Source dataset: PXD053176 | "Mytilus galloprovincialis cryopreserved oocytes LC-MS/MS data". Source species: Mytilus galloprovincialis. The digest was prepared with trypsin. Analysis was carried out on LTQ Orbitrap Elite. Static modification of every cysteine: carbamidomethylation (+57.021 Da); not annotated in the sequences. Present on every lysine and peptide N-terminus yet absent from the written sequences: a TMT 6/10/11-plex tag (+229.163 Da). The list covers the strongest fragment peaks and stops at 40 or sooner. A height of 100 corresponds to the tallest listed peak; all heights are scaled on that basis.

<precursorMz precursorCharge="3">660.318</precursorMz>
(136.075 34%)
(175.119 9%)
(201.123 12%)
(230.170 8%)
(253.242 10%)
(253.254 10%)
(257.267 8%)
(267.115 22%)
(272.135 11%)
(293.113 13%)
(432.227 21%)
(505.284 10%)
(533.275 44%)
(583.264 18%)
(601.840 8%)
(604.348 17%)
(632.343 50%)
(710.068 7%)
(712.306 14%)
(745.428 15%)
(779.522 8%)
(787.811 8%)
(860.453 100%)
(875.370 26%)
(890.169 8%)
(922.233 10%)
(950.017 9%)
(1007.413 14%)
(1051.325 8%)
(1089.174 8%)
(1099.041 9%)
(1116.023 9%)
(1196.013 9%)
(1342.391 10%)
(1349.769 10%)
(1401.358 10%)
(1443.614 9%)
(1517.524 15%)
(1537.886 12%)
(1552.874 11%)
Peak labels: 175.12 [y(1)+ +R], 583.26 [y(4)+ +MYN], 712.31 [y(5)+ +E], 875.37 [y(6)+ +Y], 432.23 [b(2)+ +SD], 533.28 [b(3)+ +T], 632.34 [b(4)+ +V], 745.43 [b(5)+ +L], 860.45 [b(6)+ +D], 272.14 [y(2)-NH3+], 505.28 [a(3)+], 604.35 [a(4)+], 201.12 [internal TV], 293.11 [internal YE], 136.08 [immonium Y], 230.17 [cleaved tag]
Candidate: SDTVLDIMYEMYNR
Confidence: 99%
Modified residues: only the fixed ones
Molecular formula: C83[13C]4H136N19[15N]O28S2
Backbone bonds with an ion: 9 of 13
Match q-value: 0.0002